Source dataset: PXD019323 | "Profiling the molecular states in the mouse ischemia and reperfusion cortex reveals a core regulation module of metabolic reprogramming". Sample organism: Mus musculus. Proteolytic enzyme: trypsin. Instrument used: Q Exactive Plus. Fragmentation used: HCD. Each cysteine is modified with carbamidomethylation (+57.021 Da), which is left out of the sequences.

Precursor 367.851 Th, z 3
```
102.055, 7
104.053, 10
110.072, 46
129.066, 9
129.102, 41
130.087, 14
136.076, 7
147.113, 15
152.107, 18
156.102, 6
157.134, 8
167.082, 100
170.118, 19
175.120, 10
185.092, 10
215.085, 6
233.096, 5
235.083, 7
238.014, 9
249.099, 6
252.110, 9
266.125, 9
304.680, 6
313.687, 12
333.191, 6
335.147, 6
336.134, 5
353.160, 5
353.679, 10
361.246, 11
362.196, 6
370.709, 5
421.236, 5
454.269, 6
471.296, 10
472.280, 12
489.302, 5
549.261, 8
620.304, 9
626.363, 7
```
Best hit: EMTNHQK[hydroxyisobutyryl]K
Assignment confidence: highly likely, 90%
Theoretical neutral mass: 1100.5284 Da; Explained intensity: 44%; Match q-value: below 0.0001; From protein: Kinesin-1 heavy chain (Kif5b, Q61768); Protein's organism: Mus musculus; Residues the ladder does not order: E1-M2
Assignments: {"immonium H": 110.072, "y1-H2O": 129.102, "y1": 147.113, "y1-NH3": 130.087, "y4++": 313.687, "y3-NH3": 472.280, "y2": 361.246, "y3-H2O": 471.296, "immonium M": 104.053, "y4": 626.363, "a1": 102.055, "internal-TNH-H2O": 335.147, "y5-NH3++": 362.196, "internal-TNH": 353.160, "y6++": 421.236, "y3": 489.302, "a2": 233.096, "y5++": 370.709}